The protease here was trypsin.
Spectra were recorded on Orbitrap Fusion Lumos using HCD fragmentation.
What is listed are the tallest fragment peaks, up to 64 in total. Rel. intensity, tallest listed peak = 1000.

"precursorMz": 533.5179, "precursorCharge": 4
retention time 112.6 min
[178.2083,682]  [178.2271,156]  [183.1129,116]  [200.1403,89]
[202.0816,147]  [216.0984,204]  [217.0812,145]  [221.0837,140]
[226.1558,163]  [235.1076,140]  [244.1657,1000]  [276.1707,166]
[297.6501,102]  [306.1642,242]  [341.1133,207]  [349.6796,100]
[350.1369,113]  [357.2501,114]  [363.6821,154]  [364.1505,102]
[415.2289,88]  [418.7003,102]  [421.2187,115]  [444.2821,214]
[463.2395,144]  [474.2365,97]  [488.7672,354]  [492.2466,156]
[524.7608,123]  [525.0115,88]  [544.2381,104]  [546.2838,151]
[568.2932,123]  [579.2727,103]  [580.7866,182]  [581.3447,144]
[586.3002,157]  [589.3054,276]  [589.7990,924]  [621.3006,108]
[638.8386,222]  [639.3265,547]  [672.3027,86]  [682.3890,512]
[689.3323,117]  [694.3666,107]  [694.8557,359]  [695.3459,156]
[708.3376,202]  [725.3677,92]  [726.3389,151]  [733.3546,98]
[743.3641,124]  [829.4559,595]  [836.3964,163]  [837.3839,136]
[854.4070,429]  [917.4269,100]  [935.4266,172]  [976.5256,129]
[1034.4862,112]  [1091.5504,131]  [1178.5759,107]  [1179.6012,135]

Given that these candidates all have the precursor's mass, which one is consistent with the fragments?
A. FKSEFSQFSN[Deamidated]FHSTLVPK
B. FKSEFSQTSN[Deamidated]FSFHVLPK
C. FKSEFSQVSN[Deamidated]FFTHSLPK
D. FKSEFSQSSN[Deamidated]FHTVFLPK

FKSEFSQVSN[Deamidated]FFTHSLPK, candidate C.

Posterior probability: 99%
Assigned peaks: 216.0984 [SQ internal], 217.0812 [SE internal], 226.1558 [y2-H2O], 235.1076 [FS internal], 244.1657 [y2], 276.1707 [b2], 350.1369 [SN[Deamidated]F internal], 357.2501 [y3], 363.6821 [b6^2+], 364.1505 [SEF internal], 415.2289 [y7^2+], 418.7003 [b7-H2O^2+], 444.2821 [y4], 474.2365 [b4-H2O], 488.7672 [y8^2+], 492.2466 [b4], 546.2838 [y9^2+], 580.7866 [y10-H2O^2+], 581.3447 [y5], 589.7990 [y10^2+], 621.3006 [b5-H2O], 639.3265 [y11^2+], 682.3890 [y6], 694.8557 [y12-NH3^2+], 708.3376 [b6-H2O], 726.3389 [b6], 829.4559 [y7], 836.3964 [b7-H2O], 837.3839 [b7-NH3], 854.4070 [b7], 976.5256 [y8], 1091.5504 [y9], 1178.5759 [y10]